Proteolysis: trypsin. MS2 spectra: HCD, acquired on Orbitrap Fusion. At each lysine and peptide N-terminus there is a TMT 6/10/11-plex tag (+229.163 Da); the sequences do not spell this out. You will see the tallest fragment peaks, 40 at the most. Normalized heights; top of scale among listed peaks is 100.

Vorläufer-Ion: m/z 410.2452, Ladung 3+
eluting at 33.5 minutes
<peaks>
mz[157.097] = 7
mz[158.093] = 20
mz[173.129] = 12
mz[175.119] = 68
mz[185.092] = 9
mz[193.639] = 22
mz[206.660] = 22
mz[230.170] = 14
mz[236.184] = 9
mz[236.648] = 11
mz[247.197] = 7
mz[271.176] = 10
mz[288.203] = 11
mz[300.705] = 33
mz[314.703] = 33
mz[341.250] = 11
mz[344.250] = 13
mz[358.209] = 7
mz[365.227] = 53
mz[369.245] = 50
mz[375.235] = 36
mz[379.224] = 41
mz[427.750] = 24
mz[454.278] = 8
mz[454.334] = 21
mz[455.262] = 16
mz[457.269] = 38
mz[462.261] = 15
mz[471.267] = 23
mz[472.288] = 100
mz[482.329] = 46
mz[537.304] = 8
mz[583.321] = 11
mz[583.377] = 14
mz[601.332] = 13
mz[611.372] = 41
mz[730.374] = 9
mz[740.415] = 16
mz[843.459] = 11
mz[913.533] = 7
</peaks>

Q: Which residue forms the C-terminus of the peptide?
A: Arginine [R].

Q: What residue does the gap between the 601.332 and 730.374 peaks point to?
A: The two peaks differ by 129.042; this matches glutamate (E), residue mass 129.043.

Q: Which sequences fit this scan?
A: RLEEPSLR
Confidence in the match: confident

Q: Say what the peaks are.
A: y1 (175.119) | y2 (288.203) | y3 (375.235) | y4 (472.288) | y4^2 (236.648) | y5 (601.332) | y6 (730.374) | y7 (843.459) | b1^2 (193.639) | b3^2 (314.703) | b4^2 (379.224) | b5^2 (427.750) | b6^2 (471.267) | y1-NH3 (158.093) | y2-NH3 (271.176) | y3-NH3 (358.209) | y4-H2O (454.278) | y4-NH3 (455.262) | y5-H2O (583.321) | b2-NH3 (482.329) | b3-NH3 (611.372) | b4-NH3 (740.415) | b6-H2O^2 (462.261) | int PS-CO (157.097) | int PS (185.092) | tag ion (230.170)

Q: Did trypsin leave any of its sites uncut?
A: Cleavage was missed after R1, for a total of 1.